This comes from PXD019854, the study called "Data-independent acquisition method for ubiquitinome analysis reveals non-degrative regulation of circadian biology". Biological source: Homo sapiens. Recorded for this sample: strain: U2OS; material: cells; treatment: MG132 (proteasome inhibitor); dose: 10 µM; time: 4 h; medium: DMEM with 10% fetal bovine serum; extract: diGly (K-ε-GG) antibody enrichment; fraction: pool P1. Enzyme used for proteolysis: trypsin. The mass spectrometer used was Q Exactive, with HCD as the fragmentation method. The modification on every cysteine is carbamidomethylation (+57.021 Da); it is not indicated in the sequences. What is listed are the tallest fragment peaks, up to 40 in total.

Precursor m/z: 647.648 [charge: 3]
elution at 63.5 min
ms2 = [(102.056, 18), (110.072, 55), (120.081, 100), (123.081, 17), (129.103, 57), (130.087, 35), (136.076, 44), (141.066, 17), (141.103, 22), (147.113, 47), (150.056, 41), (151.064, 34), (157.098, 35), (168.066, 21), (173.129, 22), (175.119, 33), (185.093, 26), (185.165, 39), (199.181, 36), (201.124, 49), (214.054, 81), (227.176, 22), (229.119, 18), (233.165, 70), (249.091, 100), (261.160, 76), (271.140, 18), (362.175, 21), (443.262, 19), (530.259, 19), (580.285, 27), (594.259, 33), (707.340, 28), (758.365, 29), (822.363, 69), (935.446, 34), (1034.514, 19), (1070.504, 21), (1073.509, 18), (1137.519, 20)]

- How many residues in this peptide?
  A total of 16 residues.

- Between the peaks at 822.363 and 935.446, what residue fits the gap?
  The difference is 113.083, which corresponds to leucine or isoleucine (L/I), residue mass 113.084.

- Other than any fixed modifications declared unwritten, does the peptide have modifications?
  Yes, it carries oxidation on M2, a diglycine remnant of ubiquitin on K6 and oxidation on M13.

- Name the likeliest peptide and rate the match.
  TM(+15.99)LSLK(+114.04)SDIDINM(+15.99)ADK
Conf.: 0.99

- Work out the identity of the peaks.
  y1-H2O+ 129.103
y1-NH3+ 130.087
y1+ 147.113
b2-CH4SO+ 185.093
b2+ 249.091
b3+ 362.175
internal SLK(+114.04) 443.262
y5-CH4SO+ 530.259
y5+ 594.259
y6+ 707.340
y7-CH4SO+ 758.365
y7+ 822.363
y8+ 935.446
y10-CH4SO+ 1073.509
y10+ 1137.519

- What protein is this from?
  Inversin (INVS, Q9Y283), residues 340 to 355.

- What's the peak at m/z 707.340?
  m/z: 707.340 | Ion: y6+ | Description: the last 6 residues (INMADK), charge 1+

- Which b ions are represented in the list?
  b2 and b3.

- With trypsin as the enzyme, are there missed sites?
  Count: 0.